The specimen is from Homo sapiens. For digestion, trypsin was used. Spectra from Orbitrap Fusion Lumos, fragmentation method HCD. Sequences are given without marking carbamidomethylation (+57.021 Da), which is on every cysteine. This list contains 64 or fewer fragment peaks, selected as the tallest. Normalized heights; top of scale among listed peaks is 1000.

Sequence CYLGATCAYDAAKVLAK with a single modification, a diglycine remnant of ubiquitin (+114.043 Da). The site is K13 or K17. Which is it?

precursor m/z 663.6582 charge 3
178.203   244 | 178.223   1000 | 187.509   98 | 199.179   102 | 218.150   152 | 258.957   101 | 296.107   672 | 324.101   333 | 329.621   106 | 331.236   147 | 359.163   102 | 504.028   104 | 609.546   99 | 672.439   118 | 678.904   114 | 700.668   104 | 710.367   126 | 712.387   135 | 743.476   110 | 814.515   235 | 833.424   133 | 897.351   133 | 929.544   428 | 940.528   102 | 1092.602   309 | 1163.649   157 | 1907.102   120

The ions y2 at 218.150 and y3 at 331.236 fit K13 and not K17. K13 is the modified position, so the peptide reads CYLGATCAYDAAK(gg)VLAK.

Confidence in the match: secure
Fragment annotation:
  296.107 a2
  929.544 y8
  324.101 b2
  1092.602 y9
  814.515 y7
  1163.649 y10
  218.150 y2
  331.236 y3
  833.424 y15 2+
  897.351 b8
  672.439 y5
  743.476 y6